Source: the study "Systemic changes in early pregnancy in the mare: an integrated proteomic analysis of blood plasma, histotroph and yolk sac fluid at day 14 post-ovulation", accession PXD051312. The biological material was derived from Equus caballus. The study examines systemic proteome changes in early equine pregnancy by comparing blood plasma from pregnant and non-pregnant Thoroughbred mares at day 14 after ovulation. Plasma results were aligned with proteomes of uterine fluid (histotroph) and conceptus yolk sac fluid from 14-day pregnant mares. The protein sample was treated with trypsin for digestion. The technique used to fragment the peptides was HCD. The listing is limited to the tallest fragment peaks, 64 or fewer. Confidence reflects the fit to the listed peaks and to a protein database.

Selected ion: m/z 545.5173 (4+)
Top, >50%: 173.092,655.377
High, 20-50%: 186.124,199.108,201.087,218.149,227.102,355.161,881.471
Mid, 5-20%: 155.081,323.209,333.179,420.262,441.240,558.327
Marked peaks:
y2	218.149
y3	333.179
y5	558.327
y6	655.377
y8	881.471
y8++	441.240
b2	201.087
a2	173.092
internal GK	186.124
internal EP-CO	199.108
internal EP	227.102
internal PPK	323.209
internal PEQ	355.161
Assignment: AEPEQTEGAAEGKPEPPKDAK
Confidence in the match: fairly high
Alternative assignments: none
Theoretical neutral mass: 2178.0441 Da
Mass error: -1.8 ppm
Explained intensity: 95%
Bonds covered: 6 of 20
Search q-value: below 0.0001
Source protein: Brain abundant membrane attached signal protein 1 (BASP1, A0A5F5PF14)
Residues: 89-109
Taxon: Equus caballus
Neutral mass: 2178.040 Da
Order not fixed by the main ion series: A1-E2, P3-K13, P14-E15, P17-K18, A20-K21